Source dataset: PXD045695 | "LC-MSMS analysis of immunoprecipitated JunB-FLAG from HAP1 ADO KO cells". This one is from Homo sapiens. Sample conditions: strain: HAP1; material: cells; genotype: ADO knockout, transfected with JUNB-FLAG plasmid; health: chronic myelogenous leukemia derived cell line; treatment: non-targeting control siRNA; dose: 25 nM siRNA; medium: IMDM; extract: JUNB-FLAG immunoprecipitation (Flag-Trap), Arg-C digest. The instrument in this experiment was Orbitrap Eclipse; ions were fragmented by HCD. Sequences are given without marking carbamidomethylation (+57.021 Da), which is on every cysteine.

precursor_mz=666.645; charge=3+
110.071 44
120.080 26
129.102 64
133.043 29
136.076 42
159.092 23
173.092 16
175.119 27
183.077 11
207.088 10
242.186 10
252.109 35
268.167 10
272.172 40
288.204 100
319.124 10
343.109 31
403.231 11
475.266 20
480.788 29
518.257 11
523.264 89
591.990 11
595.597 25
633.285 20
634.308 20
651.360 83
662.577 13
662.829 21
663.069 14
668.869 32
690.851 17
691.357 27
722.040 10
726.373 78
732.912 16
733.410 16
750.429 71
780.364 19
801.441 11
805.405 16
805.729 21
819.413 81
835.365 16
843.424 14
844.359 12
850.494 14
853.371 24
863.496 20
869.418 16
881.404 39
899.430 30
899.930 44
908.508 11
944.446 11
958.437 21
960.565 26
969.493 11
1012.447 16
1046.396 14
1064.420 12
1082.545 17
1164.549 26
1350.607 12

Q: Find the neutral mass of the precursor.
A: In daltons, 1996.913, from (m/z − 1.00728) × 3.

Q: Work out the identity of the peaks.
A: 175.119 -> y1 +R, 288.204 -> y2 +I, 403.231 -> y3 +D, 518.257 -> y4 +D, 633.285 -> y5 +D, 780.364 -> y6 +F, 881.404 -> y7 +T, 1012.447 -> y8 +M, 634.308 -> y10++ +RV, 690.851 -> y11++ +L, 726.373 -> y12++ +A, 819.413 -> y13++ +W, 899.430 -> y14++ +C, 183.077 -> b2-H2O, 343.109 -> b3-H2O, 869.418 -> b7-H2O, 173.092 -> a2, 120.080 -> imm F, 133.043 -> imm C(cam), 159.092 -> imm W, 691.357 -> y11++ M+1, 899.930 -> y14++ M+1

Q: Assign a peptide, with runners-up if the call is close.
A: EACWALRVMTFDDDIR
P(correct): 99%

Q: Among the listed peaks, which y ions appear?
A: y1, y2, y3, y4, y5, y6, y7, y8, y10, y11, y12, y13 and y14.

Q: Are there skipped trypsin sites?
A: n = 1; after R7.

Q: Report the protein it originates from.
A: Armadillo repeat-containing protein 6 (ARMC6, Q6NXE6), residues 241 to 256.